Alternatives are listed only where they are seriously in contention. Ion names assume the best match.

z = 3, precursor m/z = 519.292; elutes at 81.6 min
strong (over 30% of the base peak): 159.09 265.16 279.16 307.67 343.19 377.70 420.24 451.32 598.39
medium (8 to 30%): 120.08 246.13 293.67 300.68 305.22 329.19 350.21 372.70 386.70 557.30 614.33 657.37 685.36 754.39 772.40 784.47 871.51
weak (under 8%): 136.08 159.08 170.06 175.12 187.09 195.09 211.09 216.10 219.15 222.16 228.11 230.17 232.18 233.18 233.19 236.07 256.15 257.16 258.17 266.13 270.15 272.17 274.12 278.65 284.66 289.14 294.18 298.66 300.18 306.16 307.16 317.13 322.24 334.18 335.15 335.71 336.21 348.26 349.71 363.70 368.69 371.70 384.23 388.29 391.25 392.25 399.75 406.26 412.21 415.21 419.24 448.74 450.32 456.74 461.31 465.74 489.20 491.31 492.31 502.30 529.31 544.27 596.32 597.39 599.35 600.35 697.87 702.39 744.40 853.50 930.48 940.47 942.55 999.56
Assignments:
451.32 y1
598.39 y2
784.47 y3
871.51 y4
942.55 y5
999.56 y6
420.24 b1
557.30 b2
279.16 b2++
614.33 b3
307.67 b3++
685.36 b4
343.19 b4++
772.40 b5
386.70 b5++
384.23 y3-NH3++
853.50 y4-H2O
270.15 b2-H2O++
596.32 b3-H2O
298.66 b3-H2O++
334.18 b4-H2O++
754.39 b5-H2O
377.70 b5-H2O++
940.47 b6-H2O
544.27 b7-H2O++
392.25 a1
529.31 a2
657.37 a4
744.40 a5
159.08 internal AS
195.09 internal HG
216.10 internal GAS
246.13 internal SW-CO
266.13 internal HGA
274.12 internal SW
120.08 immonium F
159.09 immonium W
305.22 intact tag
Assignment: [TMTpro]-DHGASWFK[TMTpro] - very strong, 99%
Modified residues: a TMTpro tag on the N-terminus and a TMTpro tag on K8
Bond coverage: 7 of 7
Protein match: Mitogen-activated protein kinase kinase kinase 5 (Map3k5, O35099)
Residues: 420-427
Organism: Mus musculus
Neutral mass: 1554.854 Da
Residues the ladder does not order: none

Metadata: Species: Mus musculus. The sample: run type: fraction series; material: hippocampus; fraction: 8. Digestion was done with trypsin. Spectra from Orbitrap Exploris 480, fragmentation method HCD.